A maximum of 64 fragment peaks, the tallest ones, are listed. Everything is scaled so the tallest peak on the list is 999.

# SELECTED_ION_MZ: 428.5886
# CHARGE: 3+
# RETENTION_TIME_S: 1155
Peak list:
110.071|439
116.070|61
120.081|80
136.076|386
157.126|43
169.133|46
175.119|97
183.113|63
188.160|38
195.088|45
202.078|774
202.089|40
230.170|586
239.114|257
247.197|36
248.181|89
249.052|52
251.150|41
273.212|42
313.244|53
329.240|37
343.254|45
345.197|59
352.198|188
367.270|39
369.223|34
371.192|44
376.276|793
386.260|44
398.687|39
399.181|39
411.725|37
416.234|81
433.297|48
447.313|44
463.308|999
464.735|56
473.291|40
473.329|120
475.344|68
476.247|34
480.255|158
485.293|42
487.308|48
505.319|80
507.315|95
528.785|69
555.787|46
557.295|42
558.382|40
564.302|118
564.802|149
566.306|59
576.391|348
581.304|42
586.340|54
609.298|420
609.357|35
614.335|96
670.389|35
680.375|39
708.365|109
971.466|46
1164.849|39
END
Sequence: THLQEVISK[+229.1629] (confident)
Mods: a TMT 6/10/11-plex tag on K9
Elemental formula: C54[13C]4H99N14[15N]O17
Explained intensity: 54%
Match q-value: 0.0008
From protein: RNA polymerase sigma-54 factor (rpoN, A0A411DJT4)
Observed mass: 1282.744 Da
Stretches of unproven order: T1-H2
Matched peaks: {"110.071": "imm H", "230.170": "whole tag", "239.114": "b2", "251.150": "HL internal", "352.198": "b3", "371.192": "LQE internal", "376.276": "y1", "463.308": "y2", "480.255": "b4", "558.382": "y3-H2O", "576.391": "y3", "581.304": "a5", "609.298": "b5", "680.375": "a6", "708.365": "b6"}

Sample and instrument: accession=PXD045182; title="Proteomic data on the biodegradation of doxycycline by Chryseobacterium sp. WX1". The sample is from Chryseobacterium sp. P567. Conditions of this sample: strain: WX1; material: cells; time: 24 h; medium: doxycycline degradation medium. Protease for the digest: trypsin. Spectra were recorded on Orbitrap Exploris 480 using HCD fragmentation.